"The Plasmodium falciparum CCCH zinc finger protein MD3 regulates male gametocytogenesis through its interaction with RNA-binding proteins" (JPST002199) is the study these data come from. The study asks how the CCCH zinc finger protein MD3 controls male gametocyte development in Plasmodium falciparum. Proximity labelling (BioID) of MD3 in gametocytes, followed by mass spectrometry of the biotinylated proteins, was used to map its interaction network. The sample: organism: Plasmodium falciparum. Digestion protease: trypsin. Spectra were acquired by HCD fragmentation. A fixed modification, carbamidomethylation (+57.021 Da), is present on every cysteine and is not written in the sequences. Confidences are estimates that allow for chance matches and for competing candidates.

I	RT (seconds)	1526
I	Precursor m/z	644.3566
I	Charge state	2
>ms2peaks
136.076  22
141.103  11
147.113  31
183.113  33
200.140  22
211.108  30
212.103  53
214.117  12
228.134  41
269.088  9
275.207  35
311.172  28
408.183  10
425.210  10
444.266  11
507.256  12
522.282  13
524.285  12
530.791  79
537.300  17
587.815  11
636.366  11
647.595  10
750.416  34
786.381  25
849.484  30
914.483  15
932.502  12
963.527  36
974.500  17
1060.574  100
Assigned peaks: 147.113: y1 +K, 275.207: y2 +K, 537.300: y4 +FD, 636.366: y5 +V, 750.416: y6 +N, 849.484: y7 +V, 963.527: y8 +N, 1060.574: y9 +P, 530.791: y9++, 587.815: y10++ +N, 228.134: b2 +IN, 522.282: y9-NH3++, 211.108: b2-NH3, 200.140: a2, 212.103: internal NP, 214.117: internal NV, 311.172: internal PNV, 524.285: internal PNVNV
Likeliest peptide: INPNVNVFDKK (0.99)
Modifications: none | Calculated mass: 1286.6983 Da | Error: +0.3 ppm | Explained intensity: 75% | Cleavages seen: 9 of 10 | Measured neutral mass: 1286.699 Da